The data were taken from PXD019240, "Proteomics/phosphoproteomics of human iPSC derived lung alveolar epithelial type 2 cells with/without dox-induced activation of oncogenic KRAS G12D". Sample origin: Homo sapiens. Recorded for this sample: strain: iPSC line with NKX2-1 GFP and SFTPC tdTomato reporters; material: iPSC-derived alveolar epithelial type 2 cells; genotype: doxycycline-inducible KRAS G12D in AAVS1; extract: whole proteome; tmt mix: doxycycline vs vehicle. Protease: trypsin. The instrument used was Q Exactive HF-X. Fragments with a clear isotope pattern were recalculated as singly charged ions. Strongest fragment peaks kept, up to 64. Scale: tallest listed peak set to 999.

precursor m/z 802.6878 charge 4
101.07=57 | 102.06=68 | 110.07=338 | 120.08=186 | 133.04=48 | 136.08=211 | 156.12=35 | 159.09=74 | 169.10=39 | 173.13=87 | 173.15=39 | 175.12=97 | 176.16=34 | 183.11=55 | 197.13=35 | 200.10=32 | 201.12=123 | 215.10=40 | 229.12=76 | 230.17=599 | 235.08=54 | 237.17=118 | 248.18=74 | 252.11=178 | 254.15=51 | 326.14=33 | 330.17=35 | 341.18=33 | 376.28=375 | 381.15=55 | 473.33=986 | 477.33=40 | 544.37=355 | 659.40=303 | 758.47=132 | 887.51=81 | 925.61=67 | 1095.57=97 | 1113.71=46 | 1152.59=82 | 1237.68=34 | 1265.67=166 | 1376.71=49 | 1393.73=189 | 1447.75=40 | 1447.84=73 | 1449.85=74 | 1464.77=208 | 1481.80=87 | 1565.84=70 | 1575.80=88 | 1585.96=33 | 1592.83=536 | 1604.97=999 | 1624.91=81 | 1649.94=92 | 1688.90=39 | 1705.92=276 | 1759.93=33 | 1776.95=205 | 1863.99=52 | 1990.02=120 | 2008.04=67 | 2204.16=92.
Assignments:
- y1 +K(tmt), 376.28
- y2 +P, 473.33
- y2++, 237.17
- y3 +A, 544.37
- y4 +D, 659.40
- y5 +V, 758.47
- y6 +E, 887.51
- b2 +NH, 252.11
- b3 +E, 381.15
- b7, 1095.57
- b8 +G, 1152.59
- b9 +L, 1265.67
- b10 +Q, 1393.73
- b11 +A, 1464.77
- b12 +Q, 1592.83
- b13 +I, 1705.92
- b14 +A, 1776.95
- b15 +S, 1863.99
- b17 +SG, 2008.04
- b2-NH3, 235.08
- b10-NH3, 1376.71
- b11-NH3, 1447.75
- b12-NH3, 1575.80
- b13-NH3, 1688.90
- b14-NH3, 1759.93
- b17-H2O, 1990.02
- b19-H2O, 2204.16
- a9, 1237.68
- int AP, 169.10
- int TV-CO, 173.13
- int TV-H2O, 183.11
- int QA, 200.10
- int TV, 201.12
- int VD, 215.10
- int EV, 229.12
- int TVE, 330.17
- Imm-Q, 101.07
- Imm-E, 102.06
- Imm-H, 110.07
- cleaved tag, 230.17
Candidates:
* NHEEEVK(tmt)GLQAQIASSGLTVEVDAPK(tmt) (near certain)
Mods: a TMT 6/10/11-plex tag on K7 and a TMT 6/10/11-plex tag on K26
Formula: C133[13C]8H233N35[15N]2O47
Calculated monoisotopic mass: 3206.7189 Da
Precursor error: +1.0 ppm
Explained intensity: 72%
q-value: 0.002
Taxon: Homo sapiens
Precursor neutral mass: 3206.722 Da